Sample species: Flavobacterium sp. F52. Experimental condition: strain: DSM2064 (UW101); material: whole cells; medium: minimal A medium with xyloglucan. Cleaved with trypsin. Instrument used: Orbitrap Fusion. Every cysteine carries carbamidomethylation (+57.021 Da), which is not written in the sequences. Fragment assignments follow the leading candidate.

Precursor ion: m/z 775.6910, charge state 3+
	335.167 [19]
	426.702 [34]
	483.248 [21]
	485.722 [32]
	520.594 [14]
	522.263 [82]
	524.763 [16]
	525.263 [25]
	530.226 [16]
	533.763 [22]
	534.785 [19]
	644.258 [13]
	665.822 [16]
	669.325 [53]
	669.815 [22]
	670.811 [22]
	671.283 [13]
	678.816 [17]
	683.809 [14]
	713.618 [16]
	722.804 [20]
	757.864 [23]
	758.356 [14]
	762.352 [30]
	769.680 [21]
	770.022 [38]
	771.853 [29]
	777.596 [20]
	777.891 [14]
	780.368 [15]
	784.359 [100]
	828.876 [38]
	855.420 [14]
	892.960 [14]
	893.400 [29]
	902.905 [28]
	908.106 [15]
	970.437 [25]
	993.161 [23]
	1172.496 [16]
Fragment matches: [(335.167, "y(5)²⁺"), (426.702, "b(8)²⁺"), (483.248, "b(9)²⁺"), (485.722, "y(7)²⁺"), (522.263, "y(4)"), (524.763, "b(10)-H2O²⁺"), (525.263, "b(10)-NH3²⁺"), (533.763, "b(10)²⁺"), (669.325, "y(5)"), (762.352, "b(14)-H2O²⁺"), (769.680, "precursor-H2O³⁺"), (770.022, "precursor-NH3³⁺"), (784.359, "y(6)"), (828.876, "b(15)²⁺"), (893.400, "b(16)-H2O²⁺"), (902.905, "y(15)²⁺"), (970.437, "y(7)"), (1172.496, "y(9)")]
Rank 1: NAPHTLAM[Oxidation]LTSDSWDFPYSR (prob. 90%)
Modified residues: oxidation on M8
Elemental formula: C103H149N27O33S
Monoisotopic mass: 2324.0532 Da
Mass error: -0.9 ppm
Share of listed intensity explained: 62%
Backbone bonds with an ion: 9 of 19
Source protein: Glycine dehydrogenase (decarboxylating) (gcvP, A0A444VWM7)
Protein positions: 886-905
Precursor neutral mass: 2324.051 Da